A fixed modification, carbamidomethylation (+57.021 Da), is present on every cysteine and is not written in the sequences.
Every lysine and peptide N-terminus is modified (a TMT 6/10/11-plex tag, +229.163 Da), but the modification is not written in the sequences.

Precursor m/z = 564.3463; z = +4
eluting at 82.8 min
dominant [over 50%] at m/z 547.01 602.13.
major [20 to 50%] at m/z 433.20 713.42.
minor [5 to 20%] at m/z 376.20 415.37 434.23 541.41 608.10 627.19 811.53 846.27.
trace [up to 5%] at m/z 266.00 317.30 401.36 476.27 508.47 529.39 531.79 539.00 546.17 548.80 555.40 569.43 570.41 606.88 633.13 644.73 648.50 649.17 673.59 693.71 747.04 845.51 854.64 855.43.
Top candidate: KVDPPTTVEPVSLGK
Est. probability: 99%
Other contenders: none found
Mods: only the fixed ones | Error: +0.4 ppm | Intensity explained: 22% | Cleavages seen: 5 of 14 | From protein: G protein-regulated inducer of neurite outgrowth 1 (Gprin1, Q3UNH4) | Residues: 601-615 | Species: Mus musculus
Peak assignments: 317.30 is y(4)++, 376.20 is y(1), 433.20 is y(2), 434.23 is y(2) M+1, 546.17 is y(3), 633.13 is y(4), 713.42 is b(9)++

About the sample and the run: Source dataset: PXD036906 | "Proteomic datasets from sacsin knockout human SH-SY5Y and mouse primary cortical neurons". Material from Mus musculus was analysed. Cleaved with trypsin. Acquired with CID fragmentation. Expect fragment mass errors of up to 0.5 m/z.